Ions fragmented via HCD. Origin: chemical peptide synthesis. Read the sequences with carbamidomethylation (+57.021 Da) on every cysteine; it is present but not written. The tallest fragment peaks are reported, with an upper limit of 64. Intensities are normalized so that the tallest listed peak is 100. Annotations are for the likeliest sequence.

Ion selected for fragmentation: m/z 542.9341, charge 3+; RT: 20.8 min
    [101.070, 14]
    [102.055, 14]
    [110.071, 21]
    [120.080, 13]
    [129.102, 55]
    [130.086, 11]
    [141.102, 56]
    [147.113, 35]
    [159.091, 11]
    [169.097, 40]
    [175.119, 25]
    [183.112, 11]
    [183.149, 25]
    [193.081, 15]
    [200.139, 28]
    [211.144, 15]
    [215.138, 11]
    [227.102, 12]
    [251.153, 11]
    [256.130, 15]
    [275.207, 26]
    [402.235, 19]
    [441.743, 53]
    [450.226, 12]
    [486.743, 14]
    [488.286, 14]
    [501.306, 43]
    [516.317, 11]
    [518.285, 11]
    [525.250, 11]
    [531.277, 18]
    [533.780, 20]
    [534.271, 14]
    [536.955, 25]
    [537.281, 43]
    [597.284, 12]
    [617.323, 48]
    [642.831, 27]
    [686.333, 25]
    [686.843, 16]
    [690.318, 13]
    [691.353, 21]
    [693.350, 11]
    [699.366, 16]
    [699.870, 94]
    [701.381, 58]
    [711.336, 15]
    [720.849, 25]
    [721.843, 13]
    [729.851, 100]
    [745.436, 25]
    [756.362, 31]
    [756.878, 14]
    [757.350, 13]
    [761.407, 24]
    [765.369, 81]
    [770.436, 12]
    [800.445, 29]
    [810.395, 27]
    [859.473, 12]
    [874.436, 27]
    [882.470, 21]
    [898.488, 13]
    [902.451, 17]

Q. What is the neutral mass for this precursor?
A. The m/z less the proton mass (1.00728), all multiplied by 3, is 1625.780 Da.

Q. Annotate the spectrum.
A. {"immonium E": 102.055, "immonium H": 110.071, "a(2)": 141.102, "immonium W": 159.091, "b(2)": 169.097, "y(1)": 175.119, "b(3)": 256.130, "y(7)++": 441.743, "y(4)": 488.286, "y(5)": 617.323, "y(11)++": 686.333, "y(12)-H2O++": 720.849, "y(12)++": 729.851, "y(13)-H2O++": 756.362, "y(13)++": 765.369, "y(7)": 882.470}

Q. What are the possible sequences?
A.
- PASSWTDHKEALER - 0.99

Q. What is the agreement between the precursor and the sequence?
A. Theoretical m/z = 542.9339, thus error = +0.4 ppm.